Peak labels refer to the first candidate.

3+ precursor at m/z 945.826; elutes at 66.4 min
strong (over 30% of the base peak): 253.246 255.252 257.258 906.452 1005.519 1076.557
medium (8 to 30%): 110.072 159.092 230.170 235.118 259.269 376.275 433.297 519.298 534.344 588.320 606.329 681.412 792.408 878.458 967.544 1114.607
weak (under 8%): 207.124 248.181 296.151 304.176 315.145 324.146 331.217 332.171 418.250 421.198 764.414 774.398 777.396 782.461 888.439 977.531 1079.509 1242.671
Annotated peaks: 376.275: y1, 433.297: y2, 534.344: y3, 681.412: y4, 782.461: y5, 967.544: y7, 1114.607: y8, 1242.671: y9, 331.217: b1, 418.250: b2, 519.298: b3, 606.329: b4, 792.408: b5, 906.452: b6, 1005.519: b7, 1076.557: b8, 588.320: b4-H2O, 774.398: b5-H2O, 888.439: b6-H2O, 764.414: a5, 878.458: a6, 977.531: a7, 207.124: internal PH-CO, 235.118: internal PH, 296.151: internal HW-CO, 315.145: internal WQ, 324.146: internal HW, 332.171: internal PPH, 421.198: internal PHW, 110.072: imm H, 159.092: imm W, 230.170: whole tag
First choice: [+229.1629]-TSTSWNVAPPHWQFGQTFTGK[+229.1629]
Probability: 0.99
Elemental formula: C126[13C]8H193N31[15N]2O35
Backbone bonds with an ion: 16 of 20
Protein match: Expansin (orf, Q41043)
Protein's organism: Pisum sativum
Neutral mass: 2834.456 Da
Residues whose order the peaks leave open: P9-W12, G15-Q16

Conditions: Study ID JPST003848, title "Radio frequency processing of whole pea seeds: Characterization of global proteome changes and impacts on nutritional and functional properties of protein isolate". The sample was prepared from Lathyrus oleraceus subsp. oleraceus. Sample conditions: material: seed protein isolate. Proteins were digested with trypsin. The mass spectrometer used for acquisition was Q Exactive.